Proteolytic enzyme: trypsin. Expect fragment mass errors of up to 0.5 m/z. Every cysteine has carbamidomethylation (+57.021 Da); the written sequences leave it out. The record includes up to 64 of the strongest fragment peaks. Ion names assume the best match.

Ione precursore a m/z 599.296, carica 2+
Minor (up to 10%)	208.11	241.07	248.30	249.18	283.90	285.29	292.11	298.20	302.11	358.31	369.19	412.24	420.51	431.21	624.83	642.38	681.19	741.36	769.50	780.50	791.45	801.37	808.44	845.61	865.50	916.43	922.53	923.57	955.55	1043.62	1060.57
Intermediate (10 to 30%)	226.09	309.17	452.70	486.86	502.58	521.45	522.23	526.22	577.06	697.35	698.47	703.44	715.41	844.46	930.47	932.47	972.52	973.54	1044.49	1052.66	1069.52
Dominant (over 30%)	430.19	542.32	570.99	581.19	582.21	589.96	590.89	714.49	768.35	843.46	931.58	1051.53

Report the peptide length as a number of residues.
It contains 12 residues.

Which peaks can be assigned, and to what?
b3-H2O at 208.11, b3 at 226.09, y4-H2O at 412.24, y4 at 430.19, y4 13C at 431.21, y9^2 at 486.86, b11^2 at 526.22, y11^2 at 570.99, prec-H2O^2 at 589.96, b7 at 697.35, y7 at 714.49, y7 13C at 715.41, b8 at 768.35, b8 13C at 769.50, y8 at 843.46, y8 13C at 844.46, b9 at 865.50, b10 at 922.53, y9-NH3 at 955.55, y9 at 972.52, y9 13C at 973.54, y10 at 1043.62, b11 at 1051.53, b11 13C at 1052.66

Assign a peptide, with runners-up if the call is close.
GPAEEGRAPGEK
Match confidence: 0.99

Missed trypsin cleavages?
The number of missed sites is 1: after R7.